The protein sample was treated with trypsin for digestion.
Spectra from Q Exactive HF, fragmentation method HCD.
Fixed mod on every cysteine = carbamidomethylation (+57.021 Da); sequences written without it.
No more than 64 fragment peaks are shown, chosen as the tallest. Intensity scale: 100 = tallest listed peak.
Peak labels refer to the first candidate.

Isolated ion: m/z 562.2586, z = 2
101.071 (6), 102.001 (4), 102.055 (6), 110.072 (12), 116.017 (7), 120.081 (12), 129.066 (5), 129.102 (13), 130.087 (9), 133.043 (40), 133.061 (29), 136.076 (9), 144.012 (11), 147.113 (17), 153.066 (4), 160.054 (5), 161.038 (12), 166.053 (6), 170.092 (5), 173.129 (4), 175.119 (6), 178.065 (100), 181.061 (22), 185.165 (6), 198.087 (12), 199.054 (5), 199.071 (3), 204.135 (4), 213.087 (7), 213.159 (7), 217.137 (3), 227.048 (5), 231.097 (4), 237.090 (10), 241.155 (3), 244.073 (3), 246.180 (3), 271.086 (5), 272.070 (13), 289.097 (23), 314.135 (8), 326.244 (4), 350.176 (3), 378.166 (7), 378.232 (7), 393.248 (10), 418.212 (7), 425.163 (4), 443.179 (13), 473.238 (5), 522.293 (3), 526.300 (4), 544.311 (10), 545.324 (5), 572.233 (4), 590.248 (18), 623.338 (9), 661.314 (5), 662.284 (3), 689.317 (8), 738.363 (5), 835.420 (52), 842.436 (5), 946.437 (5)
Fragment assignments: 147.113 y1 +K; 246.180 y2 +V; 393.248 y3 +F; 522.293 y4 +E; 623.338 y5 +T; 738.363 y6 +D; 835.420 y7 +P; 418.212 y7^2; 289.097 b2 +CQ; 129.102 y1-H2O; 130.087 y1-NH3; 473.238 y8-H2O^2; 271.086 b2-H2O; 272.070 b2-NH3; 133.043 a1; 314.135 int(PDT); 378.166 int(TEF); 443.179 int(PDTE); 590.248 int(PDTEF); 689.317 int(PDTEFV); 101.071 Q immonium; 102.055 E immonium; 120.081 F immonium
Plausible peptides: {"CQPDTEFVK": "very strong"}
Chemical formula: C48H74N12O17S
Calculated mass: 1122.5016 Da
Precursor error: +1.0 ppm
Share of listed intensity explained: 44%
Cleavages seen: 7 of 8
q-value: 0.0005
Observed mass: 1122.503 Da
Cleavage: one end was not made by the enzyme
Order not shown by the fragments: C1-Q2